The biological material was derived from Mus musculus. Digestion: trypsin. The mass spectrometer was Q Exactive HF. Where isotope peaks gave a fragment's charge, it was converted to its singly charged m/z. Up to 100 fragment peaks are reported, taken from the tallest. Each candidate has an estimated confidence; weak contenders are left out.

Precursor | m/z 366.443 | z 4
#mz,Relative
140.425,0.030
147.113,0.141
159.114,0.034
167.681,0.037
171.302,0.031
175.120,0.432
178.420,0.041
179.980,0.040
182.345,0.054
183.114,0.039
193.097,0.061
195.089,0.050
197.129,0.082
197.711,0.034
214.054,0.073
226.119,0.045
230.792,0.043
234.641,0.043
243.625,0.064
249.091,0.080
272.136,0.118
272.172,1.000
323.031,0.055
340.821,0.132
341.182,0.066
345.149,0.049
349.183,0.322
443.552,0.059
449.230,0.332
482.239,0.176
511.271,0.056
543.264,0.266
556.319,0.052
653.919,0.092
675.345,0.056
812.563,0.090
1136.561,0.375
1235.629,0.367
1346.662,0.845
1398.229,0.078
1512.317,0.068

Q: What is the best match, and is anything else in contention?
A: VQVDRPPQGHSSR
Confidence in the match: 0.99

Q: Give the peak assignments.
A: y1+ = 175.120, int(GH) = 195.089, int(PQ) = 226.119, y4++ = 243.625, y5++ = 272.136, y9+++ = 341.182, y3+ = 349.183, y9++ = 511.271, y5+ = 543.264, y10+ = 1136.561, y11+ = 1235.629, y12-NH3+ = 1346.662